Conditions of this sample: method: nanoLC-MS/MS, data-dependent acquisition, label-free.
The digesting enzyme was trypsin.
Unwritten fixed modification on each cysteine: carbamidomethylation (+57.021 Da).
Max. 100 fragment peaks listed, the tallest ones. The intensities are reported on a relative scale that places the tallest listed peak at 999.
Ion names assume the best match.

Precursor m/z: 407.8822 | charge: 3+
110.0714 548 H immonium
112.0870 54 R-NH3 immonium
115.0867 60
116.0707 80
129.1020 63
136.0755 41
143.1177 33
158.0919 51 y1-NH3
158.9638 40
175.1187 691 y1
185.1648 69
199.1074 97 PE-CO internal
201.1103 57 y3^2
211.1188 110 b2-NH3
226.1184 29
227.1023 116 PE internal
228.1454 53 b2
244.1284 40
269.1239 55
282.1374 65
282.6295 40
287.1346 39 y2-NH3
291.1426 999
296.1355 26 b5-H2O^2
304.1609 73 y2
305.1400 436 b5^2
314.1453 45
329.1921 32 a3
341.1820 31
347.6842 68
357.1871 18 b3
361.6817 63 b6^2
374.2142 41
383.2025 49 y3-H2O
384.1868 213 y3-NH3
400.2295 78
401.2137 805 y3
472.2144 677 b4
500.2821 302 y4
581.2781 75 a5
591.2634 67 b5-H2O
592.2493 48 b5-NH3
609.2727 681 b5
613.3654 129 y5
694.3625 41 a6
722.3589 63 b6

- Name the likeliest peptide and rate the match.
  AREDHLVPER
Posterior probability: 0.99

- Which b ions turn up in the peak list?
  b2, b3, b4, b5 and b6.

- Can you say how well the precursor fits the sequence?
  A theoretical m/z of 407.8827 puts the error at -1.2 ppm.